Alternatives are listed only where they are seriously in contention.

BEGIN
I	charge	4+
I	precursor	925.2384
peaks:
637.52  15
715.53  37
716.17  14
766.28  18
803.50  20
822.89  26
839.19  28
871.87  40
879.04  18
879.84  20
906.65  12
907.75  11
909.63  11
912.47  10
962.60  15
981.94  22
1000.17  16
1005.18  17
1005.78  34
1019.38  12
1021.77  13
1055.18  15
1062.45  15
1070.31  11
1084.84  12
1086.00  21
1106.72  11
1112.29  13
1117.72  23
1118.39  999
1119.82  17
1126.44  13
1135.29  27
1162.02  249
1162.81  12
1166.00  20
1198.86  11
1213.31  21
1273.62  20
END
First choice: NTMPAGIAGADDEKASGIELIITRPLGGAQLTANFGK
Posterior probability: 0.90
Modified residues: none | Calculated mass: 3696.9145 Da | Matched intensity: 70% | Backbone bonds with an ion: 4 of 36 | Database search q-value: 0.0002 | Observed mass: 3696.924 Da
Identified fragments: [(1273.62, "y(13)"), (715.53, "y(14) 2+"), (1118.39, "y(34) 3+"), (1162.02, "y(35) 3+"), (1135.29, "b(23) 2+"), (1213.31, "b(24) 2+")]

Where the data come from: The study covers Bathymodiolus thermophilus and Bathymodiolus azoricus. Recorded for this sample: material: gill tissue. Protease used: trypsin. Fragment tolerance: 0.5 m/z.